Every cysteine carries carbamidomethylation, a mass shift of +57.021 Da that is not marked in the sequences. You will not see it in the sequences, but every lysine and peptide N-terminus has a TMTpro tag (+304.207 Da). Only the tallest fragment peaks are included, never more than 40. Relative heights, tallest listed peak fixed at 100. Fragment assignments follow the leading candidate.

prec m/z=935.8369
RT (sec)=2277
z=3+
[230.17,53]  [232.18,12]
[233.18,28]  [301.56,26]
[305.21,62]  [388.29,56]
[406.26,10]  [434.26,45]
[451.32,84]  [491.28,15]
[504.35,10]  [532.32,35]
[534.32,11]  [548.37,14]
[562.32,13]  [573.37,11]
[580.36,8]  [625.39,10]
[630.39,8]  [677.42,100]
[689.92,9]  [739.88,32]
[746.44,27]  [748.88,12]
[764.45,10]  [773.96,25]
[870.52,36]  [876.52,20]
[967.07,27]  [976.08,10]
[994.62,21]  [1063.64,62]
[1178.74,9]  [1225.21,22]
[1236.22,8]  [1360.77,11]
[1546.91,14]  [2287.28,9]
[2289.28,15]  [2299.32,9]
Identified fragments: 451.32 (y1 +K) | 580.36 (y2 +E) | 677.42 (y3 +P) | 434.26 (b1 +E) | 491.28 (b2 +G) | 562.32 (b3 +A) | 994.62 (b4 +K) | 746.44 (y4-H3PO4) | 1178.74 (y5-H3PO4) | 625.39 (y6-H3PO4²⁺) | 689.92 (y7-H3PO4²⁺) | 1546.91 (y9-H3PO4) | 773.96 (y9-H3PO4²⁺) | 1063.64 (b5-H3PO4) | 532.32 (b5-H3PO4²⁺) | 1360.77 (b8-H3PO4) | 406.26 (a1) | 534.32 (a3) | 504.35 (internal-AK) | 305.21 (whole tag)
Leading candidate: EGAKS[Phospho]PAEAKS[Phospho]PEK
Confidence: secure
Modifications: phosphorylation on S5 and phosphorylation on S11
Molecular formula: C92[13C]28H203N21[15N]8O41P2
Calculated mass: 2804.4869 Da
Bonds covered: 7 of 13
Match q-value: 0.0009
Measured neutral mass: 2804.489 Da

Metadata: The specimen is from Mus musculus. Conditions of this sample: material: brain. Enzymatic digestion was performed using trypsin. Run on Q Exactive HF, fragmented with HCD.